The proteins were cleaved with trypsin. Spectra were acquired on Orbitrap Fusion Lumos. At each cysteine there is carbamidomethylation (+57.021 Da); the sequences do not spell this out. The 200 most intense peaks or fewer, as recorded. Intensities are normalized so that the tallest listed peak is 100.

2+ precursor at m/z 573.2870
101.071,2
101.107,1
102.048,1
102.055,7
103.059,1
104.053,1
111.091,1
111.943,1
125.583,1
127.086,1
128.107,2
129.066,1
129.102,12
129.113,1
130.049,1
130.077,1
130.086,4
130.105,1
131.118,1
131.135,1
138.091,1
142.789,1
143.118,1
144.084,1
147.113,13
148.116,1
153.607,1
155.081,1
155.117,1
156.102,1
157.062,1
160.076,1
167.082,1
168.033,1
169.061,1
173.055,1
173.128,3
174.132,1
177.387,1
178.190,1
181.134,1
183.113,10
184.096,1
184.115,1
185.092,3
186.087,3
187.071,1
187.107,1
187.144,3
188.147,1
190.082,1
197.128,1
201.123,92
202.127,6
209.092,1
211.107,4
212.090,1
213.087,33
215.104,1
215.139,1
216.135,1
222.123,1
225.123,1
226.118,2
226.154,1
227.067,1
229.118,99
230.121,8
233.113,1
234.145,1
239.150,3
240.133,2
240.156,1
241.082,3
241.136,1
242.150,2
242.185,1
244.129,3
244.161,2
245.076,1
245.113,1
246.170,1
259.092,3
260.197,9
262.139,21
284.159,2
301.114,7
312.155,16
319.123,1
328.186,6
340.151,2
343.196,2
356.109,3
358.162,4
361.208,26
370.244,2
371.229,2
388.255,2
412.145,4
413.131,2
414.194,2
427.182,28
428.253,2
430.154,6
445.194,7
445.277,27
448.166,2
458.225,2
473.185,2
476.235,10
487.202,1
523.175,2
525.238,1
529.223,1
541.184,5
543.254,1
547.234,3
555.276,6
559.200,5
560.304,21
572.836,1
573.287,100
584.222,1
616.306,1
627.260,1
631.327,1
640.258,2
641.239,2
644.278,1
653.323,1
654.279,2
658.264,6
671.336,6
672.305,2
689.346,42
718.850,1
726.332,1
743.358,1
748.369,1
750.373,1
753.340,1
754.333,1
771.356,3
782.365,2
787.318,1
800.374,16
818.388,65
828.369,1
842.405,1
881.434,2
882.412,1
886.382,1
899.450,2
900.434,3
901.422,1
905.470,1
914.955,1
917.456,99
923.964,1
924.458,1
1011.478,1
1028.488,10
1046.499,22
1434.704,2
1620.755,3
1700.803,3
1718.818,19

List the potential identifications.
VEVEEDGQLK
Reliability: 99%

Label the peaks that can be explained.
y1	147.113
y2	260.197
y3	388.255
y4	445.277
y5	560.304
y6	689.346
y7	818.388
y8	917.456
y9	1046.499
b2	229.118
b3	328.186
b8	886.382
y1-H2O	129.102
y1-NH3	130.086
y2-H2O	242.185
y3-H2O	370.244
y3-NH3	371.229
y4-NH3	428.253
y6-H2O	671.336
y7-H2O	800.374
y8-H2O	899.450
y8-NH3	900.434
y9-H2O	1028.488
b2-H2O	211.107
a2	201.123
precursor^2+	573.287
DG internal	173.055
GQ internal	186.087
ED-H2O internal	227.067
EE-H2O internal	241.082
QL internal	242.150
ED internal	245.076
EE internal	259.092
DGQ internal	301.114
EVE-H2O internal	340.151
EVE internal	358.162
EDGQ internal	430.154
VEED internal	473.185
EVEE internal	487.202
Imm-Q	101.071
Imm-K	101.107
Imm-E	102.055
Imm-E M+1	103.059
y1 M+1	148.116
a2 M+1	202.127
b2 M+1	230.121